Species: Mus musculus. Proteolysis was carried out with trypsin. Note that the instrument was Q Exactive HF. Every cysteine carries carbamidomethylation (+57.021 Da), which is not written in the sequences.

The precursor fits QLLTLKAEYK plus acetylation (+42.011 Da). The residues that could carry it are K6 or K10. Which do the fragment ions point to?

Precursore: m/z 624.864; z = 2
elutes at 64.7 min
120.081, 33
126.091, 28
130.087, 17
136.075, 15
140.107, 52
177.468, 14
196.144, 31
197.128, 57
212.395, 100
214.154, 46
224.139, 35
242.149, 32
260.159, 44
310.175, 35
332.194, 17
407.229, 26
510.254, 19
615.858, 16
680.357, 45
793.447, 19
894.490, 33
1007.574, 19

The modification is assigned to K6: QLLTLK[Acetyl]AEYK. On the basis of y2+ at 310.175 and y4+ at 510.254, the site that fits is K6, not K10.

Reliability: secure, 99%
Fragment ions:
Imm-K(ac)-NH3	126.091
y1-NH3+	130.087
Imm-Y	136.075
a2+	214.154
b2-H2O+	224.139
b2+	242.149
y2+	310.175
y4+	510.254
p-H2O++	615.858
y5+	680.357
y6+	793.447
y7+	894.490
y8+	1007.574